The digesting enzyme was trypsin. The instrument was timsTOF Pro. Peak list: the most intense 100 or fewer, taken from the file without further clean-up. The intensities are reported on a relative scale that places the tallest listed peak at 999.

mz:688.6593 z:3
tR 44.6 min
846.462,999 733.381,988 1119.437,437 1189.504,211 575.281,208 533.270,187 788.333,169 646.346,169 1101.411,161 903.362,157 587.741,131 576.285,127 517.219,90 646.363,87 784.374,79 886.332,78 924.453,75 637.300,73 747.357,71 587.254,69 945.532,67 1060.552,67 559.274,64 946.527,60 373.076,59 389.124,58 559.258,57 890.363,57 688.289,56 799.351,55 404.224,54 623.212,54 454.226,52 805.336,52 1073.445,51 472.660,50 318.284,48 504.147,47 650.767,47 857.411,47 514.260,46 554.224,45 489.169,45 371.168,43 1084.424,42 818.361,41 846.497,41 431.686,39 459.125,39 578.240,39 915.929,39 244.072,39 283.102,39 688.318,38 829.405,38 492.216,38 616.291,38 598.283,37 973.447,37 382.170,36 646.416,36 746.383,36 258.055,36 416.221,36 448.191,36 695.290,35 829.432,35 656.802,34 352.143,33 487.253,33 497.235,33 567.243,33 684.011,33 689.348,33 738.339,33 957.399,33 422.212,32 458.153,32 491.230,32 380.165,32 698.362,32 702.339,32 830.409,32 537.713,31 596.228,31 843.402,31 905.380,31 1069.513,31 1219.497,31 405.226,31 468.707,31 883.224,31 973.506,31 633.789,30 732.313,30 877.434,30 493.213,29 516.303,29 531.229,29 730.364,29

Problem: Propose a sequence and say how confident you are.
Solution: TDDGKVNC(+57.02)NDVLSLETQR
Conf.: secure, 99%
Other candidates: none close

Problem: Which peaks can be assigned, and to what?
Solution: b4 at 389.124, y3 at 404.224, y3 13C at 405.226, internal NC(+57.02)ND at 504.147, b5 at 517.219, y4 at 533.270, b6-H2O at 598.283, b6 at 616.291, y5 at 646.346, y6 at 733.381, y14-H2O++ at 829.405, y7-NH3 at 829.432, y7 at 846.462, b8 at 890.363, y16-NH3++ at 915.929, y16++ at 924.453, y8 at 945.532, y17-NH3++ at 973.447, y9 at 1060.552, b10-H2O at 1101.411, b10 at 1119.437

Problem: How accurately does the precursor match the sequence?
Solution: The expected m/z is 688.6603, making the error -1.4 ppm.

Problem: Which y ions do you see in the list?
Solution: y3, y4, y5, y6, y7, y8, y9 and y16.

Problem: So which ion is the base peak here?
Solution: m/z 846.462 is assigned as y7, that is, the last 7 residues (LSLETQR), charge 1+.

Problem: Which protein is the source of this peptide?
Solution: Serpin domain-containing protein (A0A8C1MLP9, Cyprinus carpio), residues 24 to 41 (not unique: other genes encoding it, 1).